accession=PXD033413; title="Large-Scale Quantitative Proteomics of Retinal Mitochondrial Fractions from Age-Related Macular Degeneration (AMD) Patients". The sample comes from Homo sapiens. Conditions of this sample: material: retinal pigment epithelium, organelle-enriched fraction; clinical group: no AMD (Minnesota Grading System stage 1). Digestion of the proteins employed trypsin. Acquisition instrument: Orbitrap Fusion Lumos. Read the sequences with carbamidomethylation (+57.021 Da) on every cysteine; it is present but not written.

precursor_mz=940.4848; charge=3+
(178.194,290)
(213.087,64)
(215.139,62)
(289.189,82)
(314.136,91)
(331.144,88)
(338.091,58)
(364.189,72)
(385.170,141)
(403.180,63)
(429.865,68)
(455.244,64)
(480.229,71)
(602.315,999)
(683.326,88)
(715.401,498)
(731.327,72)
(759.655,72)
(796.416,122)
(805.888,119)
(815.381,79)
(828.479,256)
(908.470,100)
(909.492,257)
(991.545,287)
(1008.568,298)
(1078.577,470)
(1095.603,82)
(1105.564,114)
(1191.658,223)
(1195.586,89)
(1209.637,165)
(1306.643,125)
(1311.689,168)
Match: KHVASCLLVSDTSTELSYILPSEAAK
How sure: 99%
Modified residues: only the fixed ones; Chemical formula: C123H203N31O42S; Error: -3.4 ppm; Explained intensity: 74%; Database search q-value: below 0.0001; Measured neutral mass: 2818.433 Da
Fragment assignments: 289.189: y3 | 314.136: int(PSE) | 364.189: int(LSY) | 385.170: int(PSEA) | 403.180: int(VSDT) | 455.244: b8++ | 602.315: y6 | 683.326: b6 | 715.401: y7 | 796.416: b7 | 805.888: b15-H2O++ | 828.479: y8 | 909.492: b8 | 991.545: y9 | 1008.568: b9 | 1078.577: y10 | 1095.603: b10 | 1191.658: y11 | 1311.689: b12